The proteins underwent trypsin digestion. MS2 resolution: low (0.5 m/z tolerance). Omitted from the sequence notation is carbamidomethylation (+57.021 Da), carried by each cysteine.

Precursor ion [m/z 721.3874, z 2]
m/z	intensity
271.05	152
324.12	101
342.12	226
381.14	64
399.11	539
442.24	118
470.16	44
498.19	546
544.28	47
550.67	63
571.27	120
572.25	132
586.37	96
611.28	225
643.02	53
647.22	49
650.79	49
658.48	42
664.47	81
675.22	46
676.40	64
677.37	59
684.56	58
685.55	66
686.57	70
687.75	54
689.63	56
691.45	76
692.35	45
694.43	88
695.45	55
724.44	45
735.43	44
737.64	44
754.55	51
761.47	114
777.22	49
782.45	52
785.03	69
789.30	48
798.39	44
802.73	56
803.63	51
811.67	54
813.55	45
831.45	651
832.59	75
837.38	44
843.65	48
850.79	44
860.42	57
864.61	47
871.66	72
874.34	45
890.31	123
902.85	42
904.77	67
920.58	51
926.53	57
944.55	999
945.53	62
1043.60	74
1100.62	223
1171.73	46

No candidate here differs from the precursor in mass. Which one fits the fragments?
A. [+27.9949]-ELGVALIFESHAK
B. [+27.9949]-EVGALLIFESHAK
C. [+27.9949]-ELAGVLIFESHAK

Answer: C
b and y ions matched in the spectrum: 12 for A, 9 for B and 17 for C.

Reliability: high
Peak labels:
271.05: b2+
324.12: b3-H2O+
342.12: b3+
381.14: b4-H2O+
399.11: b4+
442.24: y4+
470.16: a5+
498.19: b5+
571.27: y5+
586.37: y11++
611.28: b6+
724.44: b7+
831.45: y7+
832.59: y7+ isotope
926.53: y8-H2O+
944.55: y8+
945.53: y8+ isotope
1043.60: y9+
1100.62: y10+
1171.73: y11+